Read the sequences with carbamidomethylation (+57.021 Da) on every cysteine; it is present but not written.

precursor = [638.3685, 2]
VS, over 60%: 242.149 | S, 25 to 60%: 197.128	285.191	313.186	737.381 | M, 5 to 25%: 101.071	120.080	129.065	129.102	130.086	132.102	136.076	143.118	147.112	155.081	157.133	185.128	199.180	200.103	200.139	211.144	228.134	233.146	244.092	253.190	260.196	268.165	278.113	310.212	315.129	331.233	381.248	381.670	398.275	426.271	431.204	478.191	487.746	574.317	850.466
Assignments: 101.071 -> a2 | 129.065 -> b2 | 129.102 -> y1-H2O | 130.086 -> y1-NH3 | 136.076 -> imm(Y) | 147.112 -> y1 | 157.133 -> internal AL-CO | 185.128 -> internal AL | 242.149 -> b3 | 244.092 -> internal NE | 260.196 -> y2 | 278.113 -> internal YN | 285.191 -> a4 | 313.186 -> b4 | 315.129 -> internal NEA | 331.233 -> y3 | 398.275 -> a5 | 426.271 -> b5 | 478.191 -> internal YNEA | 574.317 -> y5 | 737.381 -> y6 | 850.466 -> y7
Suggested sequence: GALALIYNEALK (confidence 0.99)
Mass error: -0.8 ppm | Bond coverage: 9 of 11 | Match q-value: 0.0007 | Measured neutral mass: 1274.722 Da | Cleavage: one end was not made by the enzyme | Residues whose order the peaks leave open: G1-A2, N8-E9

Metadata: Protein digestion was performed with trypsin. Fragmentation was done with HCD.